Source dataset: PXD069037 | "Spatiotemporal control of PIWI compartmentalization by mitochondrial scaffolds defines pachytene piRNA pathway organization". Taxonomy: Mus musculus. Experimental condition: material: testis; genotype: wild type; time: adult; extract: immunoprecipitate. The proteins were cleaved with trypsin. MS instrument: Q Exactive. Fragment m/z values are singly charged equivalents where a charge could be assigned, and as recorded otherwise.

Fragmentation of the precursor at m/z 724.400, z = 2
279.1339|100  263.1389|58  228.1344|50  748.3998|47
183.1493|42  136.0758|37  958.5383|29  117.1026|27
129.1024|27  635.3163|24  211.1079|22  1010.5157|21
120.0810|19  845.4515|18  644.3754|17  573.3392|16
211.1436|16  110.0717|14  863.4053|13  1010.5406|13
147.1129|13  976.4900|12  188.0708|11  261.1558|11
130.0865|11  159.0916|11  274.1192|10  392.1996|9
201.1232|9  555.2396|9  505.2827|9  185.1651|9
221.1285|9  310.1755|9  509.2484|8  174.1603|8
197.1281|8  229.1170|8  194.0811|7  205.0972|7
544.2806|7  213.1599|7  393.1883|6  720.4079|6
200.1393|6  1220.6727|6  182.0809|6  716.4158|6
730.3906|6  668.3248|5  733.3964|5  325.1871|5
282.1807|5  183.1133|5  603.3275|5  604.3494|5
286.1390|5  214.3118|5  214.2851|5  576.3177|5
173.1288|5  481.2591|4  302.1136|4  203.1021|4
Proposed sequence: VQPIPASHLELPF (50%)
Peak annotations: 110.0717 = Imm-H; 120.0810 = Imm-F; 200.1393 = a(2); 211.1079 = b(2)-17; 228.1344 = b(2); 263.1389 = y(2); 282.1807 = int IPA; 325.1871 = b(3); 393.1883 = int PASH; 603.3275 = int PIPASH; 635.3163 = int PASHLE; 1220.6727 = y(11)